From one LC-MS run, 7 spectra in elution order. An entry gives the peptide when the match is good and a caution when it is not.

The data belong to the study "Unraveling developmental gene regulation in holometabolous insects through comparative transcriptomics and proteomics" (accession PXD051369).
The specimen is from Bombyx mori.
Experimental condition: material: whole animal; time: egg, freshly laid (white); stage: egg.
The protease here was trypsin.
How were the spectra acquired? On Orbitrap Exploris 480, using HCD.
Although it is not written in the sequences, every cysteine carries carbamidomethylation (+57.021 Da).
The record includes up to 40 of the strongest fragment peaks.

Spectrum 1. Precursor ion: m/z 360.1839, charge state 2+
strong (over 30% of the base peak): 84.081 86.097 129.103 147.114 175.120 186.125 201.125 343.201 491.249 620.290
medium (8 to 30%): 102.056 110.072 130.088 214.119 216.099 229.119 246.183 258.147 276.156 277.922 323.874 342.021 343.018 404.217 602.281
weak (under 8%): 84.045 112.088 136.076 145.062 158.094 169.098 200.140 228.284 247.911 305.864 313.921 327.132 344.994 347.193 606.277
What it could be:
1. VESGAEK - 0.98
Precursor error: +4.9 ppm
Intensity explained: 54%
Assignments: 147.11 [y1], 491.25 [y5], 129.10 [y1-H2O], 201.13 [a2], 620.29 [y6], 84.08 [imm. K-NH3], 130.09 [y1-NH3], 102.06 [imm. E], 258.15 [y2-H2O], 602.28 [y6-H2O], 229.12 [b2], 216.10 [int. SGA], 276.16 [y2], 404.22 [y4], 84.05 [imm. E-H2O], 347.19 [y3]

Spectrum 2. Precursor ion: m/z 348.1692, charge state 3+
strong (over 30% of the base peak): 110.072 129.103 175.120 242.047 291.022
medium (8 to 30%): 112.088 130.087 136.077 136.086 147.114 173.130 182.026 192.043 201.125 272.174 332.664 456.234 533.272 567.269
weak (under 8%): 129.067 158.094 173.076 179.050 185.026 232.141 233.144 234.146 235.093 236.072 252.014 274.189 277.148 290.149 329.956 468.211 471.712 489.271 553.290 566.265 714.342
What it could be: none found

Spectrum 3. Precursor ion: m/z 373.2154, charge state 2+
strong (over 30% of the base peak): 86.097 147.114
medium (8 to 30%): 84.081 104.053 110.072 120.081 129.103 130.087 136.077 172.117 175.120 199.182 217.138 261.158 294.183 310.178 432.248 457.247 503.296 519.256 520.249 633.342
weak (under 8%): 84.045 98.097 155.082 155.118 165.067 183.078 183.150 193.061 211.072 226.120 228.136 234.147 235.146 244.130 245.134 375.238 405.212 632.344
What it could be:
1. IDKGAGGK - 0.40
Assignments: 86.10 [imm. L/I], 147.11 [y1], 129.10 [y1-H2O], 84.08 [imm. K-NH3], 261.16 [y3], 130.09 [y1-NH3], 632.34 [y7], 244.13 [y3-NH3]

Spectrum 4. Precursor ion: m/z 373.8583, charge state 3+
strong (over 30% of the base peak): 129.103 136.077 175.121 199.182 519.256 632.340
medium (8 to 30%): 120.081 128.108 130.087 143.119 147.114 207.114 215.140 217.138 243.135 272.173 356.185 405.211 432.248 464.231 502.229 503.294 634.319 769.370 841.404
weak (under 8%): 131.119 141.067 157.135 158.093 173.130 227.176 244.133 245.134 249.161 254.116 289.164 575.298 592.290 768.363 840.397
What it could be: unknown

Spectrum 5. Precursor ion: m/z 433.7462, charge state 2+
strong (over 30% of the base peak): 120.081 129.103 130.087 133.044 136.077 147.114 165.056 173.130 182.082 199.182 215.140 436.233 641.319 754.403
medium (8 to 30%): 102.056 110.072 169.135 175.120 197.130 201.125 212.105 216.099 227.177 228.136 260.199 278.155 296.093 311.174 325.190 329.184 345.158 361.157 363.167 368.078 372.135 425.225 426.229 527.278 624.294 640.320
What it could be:
1. ILNTFMK - 0.50
Assignments: 199.18 [a2], 147.11 [y1], 129.10 [y1-H2O], 130.09 [y1-NH3], 120.08 [imm. F], 278.16 [y2], 363.17 [int. NTF], 640.32 [y5], 425.23 [y3], 227.18 [b2], 345.16 [int. NTF-H2O], 311.17 [int. LNT-H2O], 329.18 [int. LNT]

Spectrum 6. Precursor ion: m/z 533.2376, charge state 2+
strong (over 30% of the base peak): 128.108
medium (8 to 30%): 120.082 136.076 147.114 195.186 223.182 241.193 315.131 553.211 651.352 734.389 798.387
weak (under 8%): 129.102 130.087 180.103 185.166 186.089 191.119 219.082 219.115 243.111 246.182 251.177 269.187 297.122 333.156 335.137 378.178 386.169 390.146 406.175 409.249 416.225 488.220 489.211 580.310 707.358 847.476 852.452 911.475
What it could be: no peptide assigned

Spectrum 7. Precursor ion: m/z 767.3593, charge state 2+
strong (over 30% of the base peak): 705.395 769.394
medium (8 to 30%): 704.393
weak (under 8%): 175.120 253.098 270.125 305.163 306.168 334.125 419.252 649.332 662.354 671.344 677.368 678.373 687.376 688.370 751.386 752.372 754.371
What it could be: no peptide assigned